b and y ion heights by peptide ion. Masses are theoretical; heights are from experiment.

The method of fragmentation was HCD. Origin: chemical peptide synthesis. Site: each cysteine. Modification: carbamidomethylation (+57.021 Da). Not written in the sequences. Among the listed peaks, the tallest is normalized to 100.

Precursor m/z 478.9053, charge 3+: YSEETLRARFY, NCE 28
182.081 6 y1
251.103 3 b2
329.150 1 y2
463.764 3 y7 2+
528.285 8 y8 2+
556.288 1 y4
592.807 36 y9 2+
627.317 4 b10 2+
636.323 100 y10 2+

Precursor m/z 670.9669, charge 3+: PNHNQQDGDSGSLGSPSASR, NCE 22
259.140 5 y5 2+
302.656 5 y6 2+
387.709 3 y8 2+
417.678 7 b7 2+
431.225 3 y9 2+
503.252 4 y11 2+
503.702 13 b9 2+
517.273 35 y5
547.218 14 b10 2+
575.729 11 b11 2+
604.305 21 y6
619.245 34 b12 2+
661.326 100 y7
675.787 45 b13 2+
704.298 15 b14 2+
747.814 19 b15 2+
774.410 18 y8
861.442 9 y9
918.464 8 y10
1005.496 6 y11

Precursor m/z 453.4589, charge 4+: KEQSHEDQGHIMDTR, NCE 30
175.119 8 y1
261.621 2 y4 2+
276.167 100 y2
305.651 3 b5 2+
386.203 2 b3
386.692 9 y6 2+
391.194 19 y3
392.839 4 b10 3+
427.686 3 b7 2+
446.867 4 y11 3+
473.235 3 b4
475.877 3 y12 3+
479.232 3 y8 2+
512.556 9 b13 3+
518.564 3 y13 3+
520.226 3 b9 2+
522.234 54 y4
536.746 4 y9 2+
561.578 9 y14 3+
588.755 20 b10 2+
601.267 9 y10 2+
635.318 28 y5
669.796 3 y11 2+
829.398 4 y7
1039.444 3 b9